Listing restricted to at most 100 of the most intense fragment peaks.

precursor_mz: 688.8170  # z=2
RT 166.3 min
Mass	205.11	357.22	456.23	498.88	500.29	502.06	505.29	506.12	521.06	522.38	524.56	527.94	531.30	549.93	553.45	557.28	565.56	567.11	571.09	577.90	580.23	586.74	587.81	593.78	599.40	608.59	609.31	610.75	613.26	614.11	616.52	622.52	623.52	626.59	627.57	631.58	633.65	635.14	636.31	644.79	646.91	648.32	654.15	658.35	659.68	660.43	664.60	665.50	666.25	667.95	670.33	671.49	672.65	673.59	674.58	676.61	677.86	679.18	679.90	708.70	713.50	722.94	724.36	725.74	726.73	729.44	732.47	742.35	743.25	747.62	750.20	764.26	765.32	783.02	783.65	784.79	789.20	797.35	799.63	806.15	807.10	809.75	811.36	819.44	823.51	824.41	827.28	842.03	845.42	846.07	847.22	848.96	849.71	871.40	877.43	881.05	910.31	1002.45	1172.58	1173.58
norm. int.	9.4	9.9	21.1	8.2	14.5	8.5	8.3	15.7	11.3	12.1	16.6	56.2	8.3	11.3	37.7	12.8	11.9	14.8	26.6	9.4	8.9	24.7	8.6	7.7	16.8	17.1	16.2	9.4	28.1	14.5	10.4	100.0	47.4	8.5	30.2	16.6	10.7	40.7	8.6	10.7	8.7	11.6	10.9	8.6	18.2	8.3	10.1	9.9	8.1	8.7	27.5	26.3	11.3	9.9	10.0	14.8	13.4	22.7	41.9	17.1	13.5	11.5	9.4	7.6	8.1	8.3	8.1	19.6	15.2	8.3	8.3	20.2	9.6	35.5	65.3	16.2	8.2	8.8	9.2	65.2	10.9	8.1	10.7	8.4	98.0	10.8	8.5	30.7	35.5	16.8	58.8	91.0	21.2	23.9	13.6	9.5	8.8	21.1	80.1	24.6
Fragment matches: 205.11 = y2 | 500.29 = b5 | 506.12 = y5 | 613.26 = b6 | 614.11 = b6 M+1 | 635.14 = y6 | 636.31 = y6 M+1 | 679.90 = precursor-H2O(2+) | 724.36 = b7-H2O | 742.35 = b7 | 764.26 = y7 | 765.32 = y7 M+1 | 871.40 = b8 | 877.43 = y8 | 1002.45 = b9 | 1172.58 = b11 | 1173.58 = b11 M+1
Peptide candidates:
#1 DLGDVLEEMGIAD | probable, 90%
Chemical formula: C57H93N13O24S
Monoisotopic mass: 1375.6177 Da
Precursor error: +1.3 ppm
Explained intensity: 20%
From protein: Corticosteroid-binding globulin (SERPINA6, P08185)
Location: 311-323
Peptide ends: one end was not made by the enzyme

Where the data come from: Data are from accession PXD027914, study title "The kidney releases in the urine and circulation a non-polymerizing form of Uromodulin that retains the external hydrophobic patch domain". Species of origin: Homo sapiens. Experimental condition: method: Orbitrap Fusion Lumos, chymotrypsin digest, CID. Cleavage enzyme: chymotrypsin. MS/MS fragmentation: CID. Fragment masses are of low resolution, good to about 0.5 m/z.